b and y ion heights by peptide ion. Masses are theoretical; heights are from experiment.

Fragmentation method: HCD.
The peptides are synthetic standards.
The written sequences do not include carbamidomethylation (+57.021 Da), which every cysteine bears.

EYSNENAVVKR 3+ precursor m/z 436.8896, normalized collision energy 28
175.119 [100] = y1
201.645 [10] = y3++
251.179 [40] = y4++
286.698 [50] = y5++
293.113 [30] = b2
303.214 [80] = y2
343.719 [140] = y6++
402.282 [250] = y3
408.240 [270] = y7++
465.262 [380] = y8++
501.351 [180] = y4
508.778 [1000] = y9++
572.388 [130] = y5
590.309 [50] = y10++
686.431 [140] = y6
815.473 [70] = y7

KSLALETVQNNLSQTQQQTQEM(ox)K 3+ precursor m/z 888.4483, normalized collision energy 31
147.113 [357] = y1
294.148 [653] = y2
329.218 [153] = b3
400.255 [275] = b4
423.191 [449] = y3
513.340 [510] = b5
551.249 [521] = y4
599.825 [775] = b11++
642.382 [714] = b6
652.297 [1000] = y5
656.367 [643] = b12++
743.430 [571] = b7
780.356 [612] = y6
842.498 [898] = b8
908.414 [684] = y7
970.557 [653] = b9
1011.481 [133] = y17++
1036.473 [510] = y8
1084.600 [337] = b10
1137.521 [714] = y9
1198.643 [490] = b11
1265.579 [347] = y10
1311.727 [500] = b12
1352.611 [806] = y11
1398.759 [112] = b13
1465.695 [133] = y12

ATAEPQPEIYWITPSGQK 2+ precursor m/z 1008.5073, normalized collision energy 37
147.113 [67] = y1
173.092 [160] = b2
244.129 [93] = b3
275.171 [53] = y2
332.193 [133] = y3
373.172 [93] = b4
419.225 [120] = y4
516.278 [1000] = y5
617.325 [586] = y6
661.343 [173] = y11++
709.869 [13] = y12++
730.409 [240] = y7
916.489 [253] = y8
1079.552 [187] = y9
1192.636 [80] = y10
1321.679 [27] = y11
1418.731 [267] = y12

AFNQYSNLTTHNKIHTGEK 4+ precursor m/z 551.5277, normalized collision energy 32
147.113 [170] = y1
219.113 [340] = b2
276.155 [30] = y2
286.145 [40] = y5++
333.177 [110] = y3
342.687 [30] = y6++
388.876 [50] = y10+++
422.558 [40] = y11+++
434.225 [250] = y4
460.253 [40] = y12+++
461.214 [70] = b4
463.756 [40] = y8++
527.278 [190] = y14+++
532.286 [260] = y9++
571.283 [270] = y5
581.632 [120] = y15+++
582.810 [270] = y10++
624.318 [150] = y16+++
633.333 [650] = y11++
639.299 [80] = b11++
662.333 [50] = y17+++
684.367 [210] = y6
689.875 [360] = y12++
746.897 [360] = y13++
760.368 [30] = b13++
790.413 [1000] = y14++
812.462 [90] = y7
871.945 [640] = y15++
926.505 [150] = y8
1063.564 [90] = y9
1164.612 [70] = y10
1265.660 [50] = y11

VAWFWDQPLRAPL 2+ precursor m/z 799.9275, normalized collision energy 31
171.113 [180] = b2
229.155 [630] = y2
300.192 [170] = y3
357.192 [640] = b3
456.293 [270] = y4
504.261 [180] = b4
548.301 [20] = y9++
569.377 [60] = y5
650.335 [30] = b10++
666.430 [1000] = y6
690.340 [80] = b5
714.875 [30] = y11++
794.488 [540] = y7
805.367 [40] = b6
909.515 [690] = y8
933.425 [30] = b7
1095.595 [860] = y9
1242.663 [440] = y10
1299.663 [110] = b10
1370.700 [120] = b11
1428.742 [50] = y11

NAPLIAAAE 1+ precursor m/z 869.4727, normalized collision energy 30
148.060 [190] = y1
186.087 [200] = b2
219.098 [100] = y2
283.140 [780] = b3
396.224 [1000] = b4
509.308 [570] = b5
580.345 [430] = b6
651.382 [290] = b7
684.393 [280] = y7

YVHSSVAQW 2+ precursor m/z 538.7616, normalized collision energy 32
205.097 [1000] = y1
263.139 [10] = b2
333.156 [80] = y2
337.169 [20] = b6++
372.687 [40] = b7++
400.198 [490] = b3
487.230 [240] = b4
574.262 [330] = b5
673.330 [500] = b6
744.367 [700] = b7
872.426 [330] = b8

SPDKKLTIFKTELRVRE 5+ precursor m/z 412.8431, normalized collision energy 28
148.060 [290] = y1
185.092 [110] = b2
300.119 [270] = b3
301.507 [40] = y7+++
336.711 [680] = y5++
393.228 [160] = y9+++
401.233 [210] = y6++
430.922 [90] = y10+++
442.266 [140] = b8++
451.756 [1000] = y7++
464.605 [160] = y11+++
501.292 [50] = b13+++
502.300 [150] = y12+++
515.804 [600] = y8++
544.998 [170] = y13+++
586.349 [40] = b15+++
587.696 [140] = y14+++
589.338 [860] = y9++
626.039 [200] = y15+++
645.880 [240] = y10++
696.404 [190] = y11++
752.946 [120] = y12++
816.993 [50] = y13++

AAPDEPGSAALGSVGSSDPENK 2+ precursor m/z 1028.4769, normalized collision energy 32
143.081 [20] = b2
147.113 [30] = y1
240.134 [20] = b3
261.156 [200] = y2
355.161 [30] = b4
390.198 [20] = y3
484.204 [120] = b5
487.251 [1000] = y4
602.278 [60] = y5
638.278 [10] = b7
689.310 [80] = y6
725.310 [140] = b8
776.342 [70] = y7
786.879 [320] = y17++
796.347 [60] = b9
833.364 [380] = y8
851.400 [30] = y18++
867.384 [50] = b10
932.432 [130] = y9
957.440 [210] = y20++
980.468 [30] = b11
992.958 [10] = y21++
1019.464 [140] = y10
1037.490 [20] = b12
1076.485 [460] = y11
1189.570 [230] = y12
1260.607 [220] = y13
1331.644 [110] = y14
1418.676 [60] = y15
1475.697 [60] = y16
1572.750 [410] = y17
1701.793 [20] = y18
1816.820 [10] = y19